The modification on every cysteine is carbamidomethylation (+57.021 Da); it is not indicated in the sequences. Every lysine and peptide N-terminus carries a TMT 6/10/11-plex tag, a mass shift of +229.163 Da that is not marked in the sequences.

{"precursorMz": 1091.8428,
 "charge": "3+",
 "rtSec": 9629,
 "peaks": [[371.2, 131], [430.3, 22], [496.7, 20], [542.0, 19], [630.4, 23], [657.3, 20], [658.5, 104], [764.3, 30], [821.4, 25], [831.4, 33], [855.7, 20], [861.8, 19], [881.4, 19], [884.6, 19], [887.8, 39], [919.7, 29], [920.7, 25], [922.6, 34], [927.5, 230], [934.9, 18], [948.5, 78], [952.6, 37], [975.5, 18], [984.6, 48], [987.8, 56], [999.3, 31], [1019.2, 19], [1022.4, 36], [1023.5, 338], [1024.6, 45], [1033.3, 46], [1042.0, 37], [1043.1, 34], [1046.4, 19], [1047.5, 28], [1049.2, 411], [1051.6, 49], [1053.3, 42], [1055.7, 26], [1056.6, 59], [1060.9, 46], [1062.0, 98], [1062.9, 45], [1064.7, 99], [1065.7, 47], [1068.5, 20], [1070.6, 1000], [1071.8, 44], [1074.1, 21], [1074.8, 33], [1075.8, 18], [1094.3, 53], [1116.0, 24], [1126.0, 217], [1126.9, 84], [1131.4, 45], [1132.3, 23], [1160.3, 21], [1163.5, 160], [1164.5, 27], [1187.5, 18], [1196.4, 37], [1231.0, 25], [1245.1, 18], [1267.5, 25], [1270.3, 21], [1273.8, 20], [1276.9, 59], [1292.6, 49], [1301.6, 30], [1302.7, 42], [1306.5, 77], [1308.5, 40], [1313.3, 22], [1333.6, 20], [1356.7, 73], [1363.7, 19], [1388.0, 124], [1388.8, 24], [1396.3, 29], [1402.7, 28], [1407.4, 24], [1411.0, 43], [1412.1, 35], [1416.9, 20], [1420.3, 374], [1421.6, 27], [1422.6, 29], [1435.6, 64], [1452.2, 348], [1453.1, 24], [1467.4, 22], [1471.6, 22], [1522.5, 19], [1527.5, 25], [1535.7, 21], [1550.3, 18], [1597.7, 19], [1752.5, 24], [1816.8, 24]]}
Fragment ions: y12 = 1420.3; b23²⁺ = 1452.2; b7 = 1023.5; b14²⁺ = 927.5; y19²⁺ = 1126.0; b18²⁺ or a9 = 1163.5; y3 = 371.2; b4 = 658.5; y8 = 948.5; b11 = 1435.6; y16²⁺ = 984.6; b7 13C = 1024.6; y22²⁺ = 1308.5; y17²⁺ = 1042.0; y24²⁺ = 1422.6; b5 = 821.4; b2 = 430.3; y13 = 1535.7
Proposed sequence: AEIDYSDAPDEFRDPLM[Oxidation]DTLM[Oxidation]TDPVR
Match probability: 99%
Next best: n/a
Theoretical neutral mass: 3272.5056 Da; Share of listed intensity explained: 36%; Bonds covered: 11 of 25; Stretches of unproven order: A1-E2, I3-D4, S6-D7, A8-P9, F12-R13, P15-D18, T19-D23, P24-R26

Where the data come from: Sample organism: Homo sapiens. Sample conditions: run type: fraction series; strain: Jurkat; material: cells; health: T-cell acute lymphoblastic leukemia cell line; time: 4 hours; tmt channels: vehicle (DMSO) x3, ALV1 1 µM, ALV2 1 µM; fraction: 24. The enzyme used for digestion was trypsin. How were the spectra acquired? On Orbitrap Fusion Lumos, using CID. MS2 resolution: low (0.5 m/z tolerance).